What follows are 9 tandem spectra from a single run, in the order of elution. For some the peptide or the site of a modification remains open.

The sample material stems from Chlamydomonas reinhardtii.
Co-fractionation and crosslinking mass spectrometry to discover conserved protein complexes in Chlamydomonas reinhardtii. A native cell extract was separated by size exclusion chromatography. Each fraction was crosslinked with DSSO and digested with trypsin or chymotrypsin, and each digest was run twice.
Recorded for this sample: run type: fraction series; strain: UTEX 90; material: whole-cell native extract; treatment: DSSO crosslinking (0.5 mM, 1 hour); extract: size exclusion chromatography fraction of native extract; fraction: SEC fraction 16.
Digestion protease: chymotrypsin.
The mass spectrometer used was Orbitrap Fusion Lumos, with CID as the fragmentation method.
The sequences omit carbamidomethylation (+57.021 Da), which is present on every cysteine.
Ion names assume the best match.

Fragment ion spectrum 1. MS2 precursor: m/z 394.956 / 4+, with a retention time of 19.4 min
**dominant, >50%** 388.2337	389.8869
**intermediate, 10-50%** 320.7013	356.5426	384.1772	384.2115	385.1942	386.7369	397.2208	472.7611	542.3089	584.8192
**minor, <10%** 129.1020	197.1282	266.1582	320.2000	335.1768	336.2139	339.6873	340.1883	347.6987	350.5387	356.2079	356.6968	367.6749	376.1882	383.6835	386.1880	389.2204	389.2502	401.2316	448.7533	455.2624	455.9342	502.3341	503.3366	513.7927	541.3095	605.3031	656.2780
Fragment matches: 397.2208 y7 2+; 335.1768 b7 2+; 340.1883 y6-NH3 2+; 383.6835 b8-H2O 2+; 384.1772 b8-NH3 2+
Matches:
- KGFGAAHDPHKPAPF: very low

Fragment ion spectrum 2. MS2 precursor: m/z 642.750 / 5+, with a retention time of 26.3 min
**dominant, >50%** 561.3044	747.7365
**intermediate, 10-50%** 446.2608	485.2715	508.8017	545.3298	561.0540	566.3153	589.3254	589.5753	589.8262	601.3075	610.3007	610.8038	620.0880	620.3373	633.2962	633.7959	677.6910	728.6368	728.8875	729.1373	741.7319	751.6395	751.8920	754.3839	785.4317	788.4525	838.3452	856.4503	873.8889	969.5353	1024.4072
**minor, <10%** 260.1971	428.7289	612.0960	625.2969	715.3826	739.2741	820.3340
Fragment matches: 508.8017 y10 2+; 566.3153 y11 2+ +N[+0.9840]; 601.3075 y18 3+; 677.6910 y20 3+ +TK; 715.3826 y21 3+ +I; 747.7365 y22 3+ +P; 785.4317 y23 3+ +L; 856.4503 b9; 428.7289 b9 2+; 969.5353 b10 +L; 485.2715 b10 2+
Matches:
- GLKGAKDADLPITKGPQTTGEN[+0.9840]GKGGSVRSRL: low

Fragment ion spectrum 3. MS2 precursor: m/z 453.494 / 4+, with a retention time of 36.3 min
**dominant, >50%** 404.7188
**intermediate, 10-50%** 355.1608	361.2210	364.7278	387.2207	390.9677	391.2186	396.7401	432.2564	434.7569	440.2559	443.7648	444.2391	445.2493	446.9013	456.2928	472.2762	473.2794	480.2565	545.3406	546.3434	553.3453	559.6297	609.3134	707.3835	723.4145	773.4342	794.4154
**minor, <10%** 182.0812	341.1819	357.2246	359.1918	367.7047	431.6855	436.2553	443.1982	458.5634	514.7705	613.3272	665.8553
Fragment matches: no ion series assigned
Matches: unidentified

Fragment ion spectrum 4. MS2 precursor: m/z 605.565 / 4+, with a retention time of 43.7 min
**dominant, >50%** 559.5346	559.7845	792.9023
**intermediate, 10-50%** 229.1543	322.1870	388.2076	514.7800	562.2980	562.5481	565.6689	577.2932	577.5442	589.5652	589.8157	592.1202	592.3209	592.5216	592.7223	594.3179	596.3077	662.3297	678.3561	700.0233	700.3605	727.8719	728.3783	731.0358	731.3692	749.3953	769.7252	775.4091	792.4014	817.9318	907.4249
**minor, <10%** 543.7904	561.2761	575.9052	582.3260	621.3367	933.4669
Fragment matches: 229.1543 y2 +PL; 727.8719 y12 2+; 662.3297 y18 3+; 700.0233 y19 3+ +L; 559.5346 y20 4+ +H; 577.2932 y21 4+ +A; 322.1870 b3 +IAH; 621.3367 b6 +LAD; 731.0358 b20 3+; 775.4091 y13-H2O 2+; 589.5652 p-CH4SO 4+; 559.7845 y20 4+ M+1; 577.5442 y21 4+ M+1; 589.8157 p-CH4SO 4+ M+1; 700.3605 y19 3+ M+1; 728.3783 y12 2+ M+1; 731.3692 b20 3+ M+1
Matches:
- IAHLADSGSLDM[+15.9949]IKEAQTRHPL: low

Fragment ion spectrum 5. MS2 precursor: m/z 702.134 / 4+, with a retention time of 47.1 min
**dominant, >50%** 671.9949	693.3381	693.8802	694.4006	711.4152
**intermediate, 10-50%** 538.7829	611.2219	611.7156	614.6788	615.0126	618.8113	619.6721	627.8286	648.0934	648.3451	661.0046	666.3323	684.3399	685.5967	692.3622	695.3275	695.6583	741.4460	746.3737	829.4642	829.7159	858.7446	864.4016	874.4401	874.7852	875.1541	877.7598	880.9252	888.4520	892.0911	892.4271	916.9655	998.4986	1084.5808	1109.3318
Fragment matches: 888.4520 y16 2+; 916.9655 y17 2+ +G; 998.4986 y18 2+ +Y; 741.4460 b13 2+; 875.1541 b24 3+
Matches:
- VRVINKVYGPIEIPCTGSQPTKGKY isolated at M+1: low

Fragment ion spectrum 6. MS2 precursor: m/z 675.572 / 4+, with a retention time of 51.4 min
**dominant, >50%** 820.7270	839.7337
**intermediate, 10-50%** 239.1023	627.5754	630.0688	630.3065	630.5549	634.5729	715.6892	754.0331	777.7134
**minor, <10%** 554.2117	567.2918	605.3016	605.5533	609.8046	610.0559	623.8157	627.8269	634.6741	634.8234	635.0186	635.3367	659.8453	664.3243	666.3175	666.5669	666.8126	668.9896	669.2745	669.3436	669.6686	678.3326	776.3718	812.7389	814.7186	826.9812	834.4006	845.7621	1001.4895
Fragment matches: 239.1023 y2 +GY; 554.2117 y5 +DAE; 715.6892 b20 3+; 754.0331 b21 3+ +D; 777.7134 b22 3+ +A; 820.7270 b23 3+ +E; 839.7337 b24 3+ +G
Matches:
- DLKGDGSKIQIM[+15.9949]ADARNSDLDAEGY isolated at M+1: low

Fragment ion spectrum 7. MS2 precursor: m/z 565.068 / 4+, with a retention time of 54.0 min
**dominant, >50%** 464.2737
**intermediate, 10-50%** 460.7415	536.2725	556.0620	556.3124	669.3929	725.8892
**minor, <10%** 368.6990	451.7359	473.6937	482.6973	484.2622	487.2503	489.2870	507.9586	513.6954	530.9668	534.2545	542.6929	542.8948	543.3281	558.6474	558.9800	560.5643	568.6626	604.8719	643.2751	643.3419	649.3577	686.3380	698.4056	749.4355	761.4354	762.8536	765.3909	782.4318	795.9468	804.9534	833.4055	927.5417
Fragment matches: 536.2725 y4; 649.3577 y5 +I; 368.6990 y6 2+ +S; 460.7415 y8 2+ +PS; 604.8719 b11 2+; 669.3929 b12 2+ +E; 761.4354 b14 2+ +PS; 507.9586 b14 3+; 804.9534 b15 2+ +S; 451.7359 y8-H2O 2+; 795.9468 b15-H2O 2+; 560.5643 p-H2O 4+
Matches:
- AVEKRITSPLLEPSSIEKIM[+15.9949]: high
Chemical formula: C99H173N25O32S; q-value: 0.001; From protein: Proteasome subunit alpha type (CHLRE_17g724350v5, A8J6K9); Protein's organism: Chlamydomonas reinhardtii; Specificity: one end was not made by the enzyme

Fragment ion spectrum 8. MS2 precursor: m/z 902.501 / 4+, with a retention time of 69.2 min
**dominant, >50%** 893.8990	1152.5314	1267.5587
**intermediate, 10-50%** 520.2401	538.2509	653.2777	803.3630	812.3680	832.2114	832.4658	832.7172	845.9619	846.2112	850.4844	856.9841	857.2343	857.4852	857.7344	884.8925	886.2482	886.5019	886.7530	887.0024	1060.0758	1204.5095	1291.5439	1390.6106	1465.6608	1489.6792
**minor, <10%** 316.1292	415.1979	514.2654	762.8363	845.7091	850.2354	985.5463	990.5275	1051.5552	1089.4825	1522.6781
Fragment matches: 1060.0758 y20 2+; 1051.5552 y30 3+; 845.7091 y32 4+ +KV; 850.4844 b16 2+; 985.5463 b28 3+; 886.2482 p-CH4SO 4+; 845.9619 y32 4+ M+1; 846.2112 y32 4+ M+2; 886.5019 p-CH4SO 4+ M+1; 886.7530 p-CH4SO 4+ M+2; 887.0024 p-CH4SO 4+ M+3
Matches:
- IIKVLAKSM[+15.9949]DTSLAPDKVELATISRDAASGKVVY isolated at M+1: low

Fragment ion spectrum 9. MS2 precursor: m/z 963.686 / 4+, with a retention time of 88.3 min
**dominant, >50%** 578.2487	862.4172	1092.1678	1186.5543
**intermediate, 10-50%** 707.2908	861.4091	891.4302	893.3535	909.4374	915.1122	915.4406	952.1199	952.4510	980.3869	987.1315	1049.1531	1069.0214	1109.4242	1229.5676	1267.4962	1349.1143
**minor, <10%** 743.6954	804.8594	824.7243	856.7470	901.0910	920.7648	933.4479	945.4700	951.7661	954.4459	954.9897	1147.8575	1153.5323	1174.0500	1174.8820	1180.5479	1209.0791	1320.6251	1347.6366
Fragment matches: 578.2487 y5; 707.2908 y6 +E; 893.3535 y8 +GE; 980.3869 y9 +S; 1109.4242 y10 +E; 1267.4962 y12 +SA; 743.6954 b20 3+; 824.7243 b22 3+ +DQ; 862.4172 b23 3+ +I; 891.4302 b24 3+ +S; 915.1122 b25 3+ +A; 987.1315 b27 3+ +ES; 1049.1531 b29 3+ +GE; 1092.1678 b30 3+ +E; 1153.5323 b32 3+ +PS; 1186.5543 b33 3+ +V; 1229.5676 b34 3+ +E; 1180.5479 y21-H2O 2+; 915.4406 b25 3+ M+1
Matches:
- CRSGSAPDTQVISDNVKHYLDQISAESGEEPSVEM[+15.9949]: high
Chemical formula: C158H251N45O63S2; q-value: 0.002; From protein: proteasome endopeptidase complex (CHLRE_12g531100v5, A8IVY4); Protein's organism: Chlamydomonas reinhardtii; Specificity: one end was not made by the enzyme